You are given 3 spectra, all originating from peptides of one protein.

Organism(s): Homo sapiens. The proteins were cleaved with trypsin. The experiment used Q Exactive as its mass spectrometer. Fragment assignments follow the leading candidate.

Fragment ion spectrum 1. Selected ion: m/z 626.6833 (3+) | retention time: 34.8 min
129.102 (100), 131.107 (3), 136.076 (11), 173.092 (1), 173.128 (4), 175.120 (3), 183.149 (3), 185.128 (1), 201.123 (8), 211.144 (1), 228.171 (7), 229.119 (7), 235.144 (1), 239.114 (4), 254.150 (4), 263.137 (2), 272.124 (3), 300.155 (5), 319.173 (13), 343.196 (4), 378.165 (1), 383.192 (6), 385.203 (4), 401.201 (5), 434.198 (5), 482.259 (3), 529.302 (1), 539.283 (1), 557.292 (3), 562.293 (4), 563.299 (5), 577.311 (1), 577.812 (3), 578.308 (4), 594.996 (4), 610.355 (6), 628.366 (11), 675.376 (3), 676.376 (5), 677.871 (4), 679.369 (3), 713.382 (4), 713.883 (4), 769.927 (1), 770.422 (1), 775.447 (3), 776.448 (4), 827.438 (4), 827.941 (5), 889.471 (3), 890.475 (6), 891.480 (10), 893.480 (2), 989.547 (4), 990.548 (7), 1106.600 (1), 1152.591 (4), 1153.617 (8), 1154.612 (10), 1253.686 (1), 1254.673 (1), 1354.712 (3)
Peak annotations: y1 +R (175.120), y3 +SG (319.173), y4 +D (434.198), y5 +K (562.293), y6 +L (675.376), y8 +DV (889.471), b2 +VK (228.171), b3 +D (343.196), b6 +LAT (628.366), b2-17 (211.144), b6-18 (610.355), internal DLA (300.155), internal YVD (378.165), internal DLAT (401.201), Y immonium (136.076)
Putative IDs:
1. VKDLATVYVDVLKDSGR (0.99)

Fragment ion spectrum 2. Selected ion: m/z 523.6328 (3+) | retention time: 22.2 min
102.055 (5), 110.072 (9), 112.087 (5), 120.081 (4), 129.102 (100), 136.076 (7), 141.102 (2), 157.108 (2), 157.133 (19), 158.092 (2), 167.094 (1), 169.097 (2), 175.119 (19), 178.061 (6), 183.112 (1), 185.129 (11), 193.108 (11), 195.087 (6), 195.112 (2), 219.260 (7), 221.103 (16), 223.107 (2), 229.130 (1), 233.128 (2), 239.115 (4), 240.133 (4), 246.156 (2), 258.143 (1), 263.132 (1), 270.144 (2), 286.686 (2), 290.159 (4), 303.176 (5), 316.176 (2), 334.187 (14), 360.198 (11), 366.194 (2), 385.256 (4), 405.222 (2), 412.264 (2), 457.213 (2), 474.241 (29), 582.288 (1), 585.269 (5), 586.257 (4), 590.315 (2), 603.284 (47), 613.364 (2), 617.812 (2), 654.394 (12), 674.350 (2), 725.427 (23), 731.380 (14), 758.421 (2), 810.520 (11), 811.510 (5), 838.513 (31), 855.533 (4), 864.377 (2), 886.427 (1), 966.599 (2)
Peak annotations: y1 +R (175.119), y2 +A (246.156), y3 +G (303.176), y4 +G (360.198), y5 +N (474.241), y6 +E (603.284), y7 +K (731.380), y7^2+ (366.194), b2 +LA (185.129), b4 +AR (412.264), b6 +LE (654.394), b7 +A (725.427), b8 +L (838.513), b9 +K (966.599), y1-18 (157.108), y1-17 (158.092), y2-17 (229.130), y5-17 (457.213), y6-18 (585.269), y6-17 (586.257), a2 (157.133), a8 (810.520), internal KE-18 (240.133), internal KE (258.143), E immonium (102.055), R-17 immonium (112.087)
Putative IDs:
1. LAARLEALKENGGAR (0.99)

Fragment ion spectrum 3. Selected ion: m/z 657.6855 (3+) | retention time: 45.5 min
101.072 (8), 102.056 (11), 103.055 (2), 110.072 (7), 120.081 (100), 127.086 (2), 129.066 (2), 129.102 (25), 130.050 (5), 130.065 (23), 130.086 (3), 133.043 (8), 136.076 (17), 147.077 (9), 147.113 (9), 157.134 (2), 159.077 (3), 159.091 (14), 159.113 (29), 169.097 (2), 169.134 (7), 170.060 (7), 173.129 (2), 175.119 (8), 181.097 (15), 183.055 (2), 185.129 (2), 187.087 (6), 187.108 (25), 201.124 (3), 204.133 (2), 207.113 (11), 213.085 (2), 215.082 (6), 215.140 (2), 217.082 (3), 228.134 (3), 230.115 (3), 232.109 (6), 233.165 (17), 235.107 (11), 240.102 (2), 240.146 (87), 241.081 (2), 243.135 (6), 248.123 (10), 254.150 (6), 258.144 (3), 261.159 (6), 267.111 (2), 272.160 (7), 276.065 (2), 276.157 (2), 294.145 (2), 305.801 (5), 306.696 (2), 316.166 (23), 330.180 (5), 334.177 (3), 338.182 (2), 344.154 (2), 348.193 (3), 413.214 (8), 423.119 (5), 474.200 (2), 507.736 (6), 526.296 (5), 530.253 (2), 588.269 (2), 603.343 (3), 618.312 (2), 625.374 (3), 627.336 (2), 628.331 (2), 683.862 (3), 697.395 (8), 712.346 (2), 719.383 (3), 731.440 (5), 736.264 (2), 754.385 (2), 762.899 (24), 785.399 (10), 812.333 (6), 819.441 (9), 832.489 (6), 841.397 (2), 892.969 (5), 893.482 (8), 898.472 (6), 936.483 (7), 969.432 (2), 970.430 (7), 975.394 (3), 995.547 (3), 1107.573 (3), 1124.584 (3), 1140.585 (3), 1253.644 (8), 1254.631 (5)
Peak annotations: y1 +Q (147.077), y2 +T (248.123), y5 +KLN (603.343), y6 +K (731.440), y7 +T (832.489), y8 +Y (995.547), y9 +E (1124.584), y10 +E (1253.644), y11^2+ +L (683.862), y12^2+ +A (719.383), y13^2+ +S (762.899), y14^2+ +L (819.441), y15^2+ +F (892.969), y16^2+ +S (936.483), b2 +VS (187.108), b3 +F (334.177), y1-18 (129.066), y1-17 (130.050), y2-18 (230.115), y3-18 (344.154), y9-17 (1107.573), y10-18^2+ (618.312), y13-17^2+ (754.385), b2-18 (169.097), b3-18 (316.166), a2 (159.113), internal LSA-18 (254.150), internal LSA (272.160), internal SFL-18 (330.180), internal SFL (348.193), Q immonium (101.072), E immonium (102.056), F immonium (120.081), Y immonium (136.076)
Putative IDs:
1. VSFLSALEEYTKKLNTQ (0.99)

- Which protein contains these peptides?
  Apolipoprotein A-I (APOA1, P02647).

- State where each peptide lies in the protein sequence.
  VKDLATVYVDVLKDSGR (35-51), LAARLEALKENGGAR (198-212), VSFLSALEEYTKKLNTQ (251-267).

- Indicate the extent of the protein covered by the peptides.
  Coverage by residue: 49 of 267 (18%).